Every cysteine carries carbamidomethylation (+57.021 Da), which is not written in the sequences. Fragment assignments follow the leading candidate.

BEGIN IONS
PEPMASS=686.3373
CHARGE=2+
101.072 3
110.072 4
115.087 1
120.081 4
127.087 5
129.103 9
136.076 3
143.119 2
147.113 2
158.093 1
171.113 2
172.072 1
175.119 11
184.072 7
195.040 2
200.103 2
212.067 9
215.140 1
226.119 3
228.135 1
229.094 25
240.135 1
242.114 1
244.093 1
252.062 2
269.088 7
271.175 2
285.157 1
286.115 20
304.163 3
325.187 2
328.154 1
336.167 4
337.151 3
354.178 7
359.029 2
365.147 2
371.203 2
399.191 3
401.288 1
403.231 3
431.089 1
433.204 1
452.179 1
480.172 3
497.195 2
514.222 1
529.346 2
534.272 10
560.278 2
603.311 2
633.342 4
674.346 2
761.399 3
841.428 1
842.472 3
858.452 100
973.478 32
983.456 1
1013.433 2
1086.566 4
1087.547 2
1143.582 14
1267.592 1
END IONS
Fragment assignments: {"y1 +R": 175.119, "y2 +E": 304.163, "y3 +V": 403.231, "y4 +M": 534.272, "y5 +V": 633.342, "y6 +Q": 761.399, "y7 +P": 858.452, "y8 +D": 973.478, "y9 +I": 1086.566, "y10 +G": 1143.582, "b2 +NN": 229.094, "b3 +G": 286.115, "b5 +ID": 514.222, "y1-NH3": 158.093, "y7-NH3": 841.428, "b2-NH3": 212.067, "b3-NH3": 269.088, "b5-NH3": 497.195, "GI-CO internal": 143.119, "GI internal": 171.113, "NG internal": 172.072, "PQ internal": 226.119, "QV internal": 228.135, "NGI internal": 285.157, "PQV internal": 325.187, "Q immonium": 101.072}
Likeliest peptide: NNGIDPQVMVER 99%
Mods: none | Theoretical neutral mass: 1370.6612 Da | Backbone bonds with an ion: 10 of 11 | Measured neutral mass: 1370.660 Da

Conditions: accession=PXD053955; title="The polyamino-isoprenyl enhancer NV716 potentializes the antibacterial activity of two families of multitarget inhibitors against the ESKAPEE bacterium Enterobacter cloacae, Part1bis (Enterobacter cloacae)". Sample: Enterobacter cloacae. The study tests whether the membrane-permeabilizing enhancer NV716 lets oxadiazolone (OX) and cyclipostin/cyclophostin (CyC) inhibitors act on Enterobacter cloacae. It identifies their protein targets by click-chemistry activity-based protein profiling. Cultures were treated with alkyne probes iBPyneOX or CyC32yne plus NV716, or DMSO plus NV716 as the control. Biotin-clicked proteins were enriched on streptavidin and compared by label-free quantification. Sample conditions: strain: ATCC 23355; material: cell lysate; extract: streptavidin enrichment of click-labelled proteins. Proteins were proteolysed with trypsin. Mass spectrometer used: Q Exactive Plus. Multiply charged fragments may be listed at their singly charged m/z, since the data were charge-deconvoluted.